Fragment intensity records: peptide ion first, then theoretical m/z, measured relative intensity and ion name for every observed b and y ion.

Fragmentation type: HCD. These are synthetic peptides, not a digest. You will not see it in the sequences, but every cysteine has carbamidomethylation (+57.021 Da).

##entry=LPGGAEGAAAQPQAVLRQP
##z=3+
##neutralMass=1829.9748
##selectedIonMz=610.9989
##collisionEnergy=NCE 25
peak_mz|RelativeIntensity|assignment
116.071|5|y1
211.144|1|b2
244.129|2|y2
306.695|1|y5^2+
396.224|3|b5
400.230|8|y3
406.243|1|y7^2+
454.769|100|y8^2+
513.314|16|y4
518.799|1|y9^2+
525.267|2|b6
582.288|2|b7
612.383|12|y5
653.325|8|b8
683.420|22|y6
724.362|27|b9
794.434|7|b17^2+
795.400|16|b10
811.478|5|y7
858.463|6|b18^2+
859.453|2|y18^2+
908.531|40|y8
923.458|39|b11
END

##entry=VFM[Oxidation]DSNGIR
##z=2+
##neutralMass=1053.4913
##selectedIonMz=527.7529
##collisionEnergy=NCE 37
peak_mz|RelativeIntensity|assignment
175.119|85|y1
247.144|19|b2
288.203|7|y2
345.224|18|y3
459.267|8|y4
478.219|8|y8^2+
546.299|100|y5
661.326|97|y6
808.362|57|y7
955.430|15|y8
END

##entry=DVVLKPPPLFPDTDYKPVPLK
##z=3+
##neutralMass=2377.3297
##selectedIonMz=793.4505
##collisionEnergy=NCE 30
peak_mz|RelativeIntensity|assignment
147.113|20|y1
215.103|47|b2
260.197|3|y2
314.171|86|b3
357.250|43|y3
375.231|25|b7^2+
422.768|4|y7^2+
423.758|5|b8^2+
427.255|23|b4
530.805|12|y9^2+
553.371|18|y5
588.319|5|y10^2+
636.845|77|y11^2+
652.403|10|b6
710.380|24|y12^2+
815.448|6|y14^2+
844.529|14|y7
863.974|23|y15^2+
912.501|100|y16^2+
913.490|44|b16^2+
959.592|36|b9
976.548|10|y17^2+
1106.661|16|b10
1175.631|7|y10
1272.683|52|y11
END

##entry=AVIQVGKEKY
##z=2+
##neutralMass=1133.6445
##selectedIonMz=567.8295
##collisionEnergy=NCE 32
peak_mz|RelativeIntensity|assignment
171.113|86|b2
182.081|15|y1
284.197|26|b3
310.176|27|y2
362.205|1|y6^2+
412.255|19|b4
413.245|7|b8^2+
426.235|14|y7^2+
439.219|13|y3
482.777|51|y8^2+
511.324|8|b5
532.311|7|y9^2+
567.314|14|y4
624.335|82|y5
696.440|1|b7
723.404|100|y6
825.483|10|b8
851.462|54|y7
953.578|3|b9
964.546|59|y8
1063.615|1|y9
END

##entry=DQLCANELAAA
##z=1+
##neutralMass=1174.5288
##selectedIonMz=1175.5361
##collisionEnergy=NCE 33
peak_mz|RelativeIntensity|assignment
161.092|1|y2
244.093|100|b2
345.213|2|y4
357.177|79|b3
517.208|18|b4
588.245|44|b5
702.288|8|b6
831.330|38|b7
944.414|5|b8
1015.451|4|b9
1086.488|1|b10
END